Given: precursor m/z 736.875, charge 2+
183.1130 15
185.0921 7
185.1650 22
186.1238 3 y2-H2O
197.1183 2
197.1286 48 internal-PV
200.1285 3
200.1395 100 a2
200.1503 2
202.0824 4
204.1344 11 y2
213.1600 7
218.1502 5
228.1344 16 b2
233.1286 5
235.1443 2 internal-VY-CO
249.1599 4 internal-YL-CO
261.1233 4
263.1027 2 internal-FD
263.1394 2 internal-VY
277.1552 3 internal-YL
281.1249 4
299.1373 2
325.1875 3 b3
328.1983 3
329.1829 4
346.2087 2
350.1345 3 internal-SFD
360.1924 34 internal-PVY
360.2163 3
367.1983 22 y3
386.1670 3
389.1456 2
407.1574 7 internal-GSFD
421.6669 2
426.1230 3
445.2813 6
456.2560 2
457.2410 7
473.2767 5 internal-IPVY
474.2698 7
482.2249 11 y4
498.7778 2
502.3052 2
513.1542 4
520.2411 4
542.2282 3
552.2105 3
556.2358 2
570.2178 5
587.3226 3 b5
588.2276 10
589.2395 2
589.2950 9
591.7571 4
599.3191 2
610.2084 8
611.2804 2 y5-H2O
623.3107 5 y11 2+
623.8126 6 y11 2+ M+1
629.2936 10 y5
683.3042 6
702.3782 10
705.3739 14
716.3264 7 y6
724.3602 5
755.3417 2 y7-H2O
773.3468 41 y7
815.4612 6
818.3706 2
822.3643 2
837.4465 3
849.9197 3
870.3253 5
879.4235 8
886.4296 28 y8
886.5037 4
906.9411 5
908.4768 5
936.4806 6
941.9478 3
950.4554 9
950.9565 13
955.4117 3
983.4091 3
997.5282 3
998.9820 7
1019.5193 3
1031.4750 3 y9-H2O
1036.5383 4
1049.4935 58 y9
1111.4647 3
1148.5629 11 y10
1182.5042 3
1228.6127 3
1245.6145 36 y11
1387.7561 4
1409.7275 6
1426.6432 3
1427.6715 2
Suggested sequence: NIPVYLGSFDYGK
How sure: high, 99%
Formula: C70H101N15O20
Calculated mass: 1471.7347 Da
Share of listed intensity explained: 59%
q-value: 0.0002
Organism: Chlorobaculum tepidum
Observed mass: 1471.735 Da
Order not shown by the fragments: N1-I2, G12-K13

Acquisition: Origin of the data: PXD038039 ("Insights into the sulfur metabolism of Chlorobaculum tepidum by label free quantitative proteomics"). Biological source: Chlorobaculum tepidum TLS. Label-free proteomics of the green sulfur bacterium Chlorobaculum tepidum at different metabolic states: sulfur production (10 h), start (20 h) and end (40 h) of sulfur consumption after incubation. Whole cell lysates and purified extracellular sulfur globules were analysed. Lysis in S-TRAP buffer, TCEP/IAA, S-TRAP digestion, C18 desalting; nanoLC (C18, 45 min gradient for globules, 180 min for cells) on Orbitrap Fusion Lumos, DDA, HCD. The sample: material: extracellular sulfur globules; time: 40 hours post incubation. The peptides result from digestion with trypsin. Dissociation method: HCD.